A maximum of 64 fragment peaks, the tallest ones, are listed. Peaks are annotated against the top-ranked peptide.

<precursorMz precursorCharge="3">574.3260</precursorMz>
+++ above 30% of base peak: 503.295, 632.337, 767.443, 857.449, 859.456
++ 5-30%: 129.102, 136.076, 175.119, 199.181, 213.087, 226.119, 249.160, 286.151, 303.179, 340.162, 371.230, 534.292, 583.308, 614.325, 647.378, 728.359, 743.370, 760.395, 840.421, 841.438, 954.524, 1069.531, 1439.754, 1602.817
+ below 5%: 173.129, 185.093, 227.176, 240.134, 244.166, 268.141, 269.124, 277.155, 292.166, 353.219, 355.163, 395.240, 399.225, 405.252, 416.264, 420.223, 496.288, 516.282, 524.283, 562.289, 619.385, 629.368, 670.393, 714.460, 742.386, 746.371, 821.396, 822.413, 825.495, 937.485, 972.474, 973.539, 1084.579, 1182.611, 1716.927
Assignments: y_1-H2O (129.102), a_2 (199.181), b_2 (227.176), y_2 (244.166), b_11++ (583.308), y_7 (670.393), y_8 (767.443), b_7 (825.495), b_8-NH3 (937.485), b_8 (954.524)
Peptide: LLKLDNQEPGGQIAPK (confidence 80%)
Precursor neutral mass: 1719.956 Da

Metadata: Protease used: trypsin. The mass spectrometer was Q Exactive.